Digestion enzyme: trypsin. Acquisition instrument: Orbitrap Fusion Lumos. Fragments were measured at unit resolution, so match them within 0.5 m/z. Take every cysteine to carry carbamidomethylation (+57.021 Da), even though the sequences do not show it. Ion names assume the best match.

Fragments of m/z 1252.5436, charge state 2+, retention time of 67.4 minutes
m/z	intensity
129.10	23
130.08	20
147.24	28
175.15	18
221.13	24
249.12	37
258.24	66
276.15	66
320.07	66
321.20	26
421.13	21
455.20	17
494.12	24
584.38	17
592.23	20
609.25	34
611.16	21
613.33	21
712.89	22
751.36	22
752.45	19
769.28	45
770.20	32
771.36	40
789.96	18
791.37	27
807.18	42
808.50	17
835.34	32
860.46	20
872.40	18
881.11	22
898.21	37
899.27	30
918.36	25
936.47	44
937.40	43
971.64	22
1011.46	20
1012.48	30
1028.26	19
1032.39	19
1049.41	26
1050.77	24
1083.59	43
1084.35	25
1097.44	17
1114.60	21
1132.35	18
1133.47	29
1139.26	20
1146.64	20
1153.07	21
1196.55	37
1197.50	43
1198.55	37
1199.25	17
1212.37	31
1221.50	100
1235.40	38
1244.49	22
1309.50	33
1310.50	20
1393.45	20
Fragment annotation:
147.24  y1
276.15  y2
609.25  y4
769.28  y5
898.21  y6
249.12  b2
320.07  b3
584.38  b5
835.34  b7
936.47  b8
1049.41  b9
1196.55  b10
129.10  y1-H2O
592.23  y4-NH3
751.36  y5-H2O
918.36  b8-H2O
1032.39  b9-NH3
221.13  a2
455.20  a4
1011.46  y7 or y16++
Candidates, best first:
  TFAYTNHTLM(ox)PEALECW(diox)DEK (confidence 90%)
PTMs: oxidation on M10 and dioxidation on W17
Elemental formula: C109H158N26O38S2
Calculated monoisotopic mass: 2503.0672 Da
Error: +2.2 ppm
Share of listed intensity explained: 34%
Measured neutral mass: 2503.073 Da
Residues whose order the peaks leave open: T1-F2, Y4-T5, N6-H7, P11-L14, W17-D18